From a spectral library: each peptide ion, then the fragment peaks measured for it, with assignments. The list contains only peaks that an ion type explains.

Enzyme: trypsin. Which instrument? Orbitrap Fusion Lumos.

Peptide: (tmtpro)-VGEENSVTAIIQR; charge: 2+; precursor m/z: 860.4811
286.150(10) <y2-NH3>
303.177(7) <y2>
305.214(15) <whole tag>
376.288(23) <a1>
399.234(9) <y3-NH3>
404.283(51) <b1>
416.263(8) <y3>
461.301(8) <b2>
529.344(9) <y4>
590.345(21) <b3>
600.381(16) <y5>
701.431(12) <y6>
719.390(14) <b4>
833.432(9) <b5>
851.475(27) <precursor-H2O(2+)>
887.524(14) <y8>
902.453(6) <b6-H2O>
920.466(12) <b6>
1001.573(34) <y9>
1019.534(9) <b7>
1120.569(6) <b8>
1130.619(37) <y10>
1173.608(11) <b9-H2O>
1191.619(14) <b9>
1259.655(7) <y11>
1304.703(10) <b10>
1316.680(100) <y12>
Posterior probability: 0.99

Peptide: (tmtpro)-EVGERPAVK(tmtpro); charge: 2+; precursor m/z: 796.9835
305.215(9) <whole tag>
434.258(14) <b1>
437.791(10) <y5(2+)>
451.320(18) <y1>
522.290(6) <b7(2+)>
533.325(7) <b2>
550.386(5) <y2>
580.360(28) <y8(2+)>
718.479(28) <y4>
719.388(7) <b4>
787.974(19) <precursor-H2O(2+)>
788.471(100) <precursor-NH3(2+)>
874.582(12) <y5>
875.494(22) <b5>
1060.646(10) <y7>
1114.653(14) <a8>
1142.651(12) <b8>
1159.711(21) <y8>
Posterior probability: 0.99

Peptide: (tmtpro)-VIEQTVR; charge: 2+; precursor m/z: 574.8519
175.119(86) <y1>
257.161(14) <y2-NH3>
274.187(20) <y2>
305.214(18) <whole tag>
357.225(11) <y3-H2O>
358.209(11) <y3-NH3>
371.193(13) <IEQ internal>
375.235(13) <y3>
376.289(27) <a1>
404.283(81) <b1>
472.239(7) <IEQT internal>
485.280(11) <y4-H2O>
486.266(21) <y4-NH3>
503.293(100) <y4>
517.367(79) <b2>
565.846(22) <precursor-H2O(2+)>
618.413(8) <a3>
632.335(19) <y5>
646.409(89) <b3>
745.418(62) <y6>
746.476(8) <a4>
774.467(54) <b4>
857.505(32) <b5-H2O>
858.494(9) <b5-NH3>
875.513(49) <b5>
Posterior probability: 0.99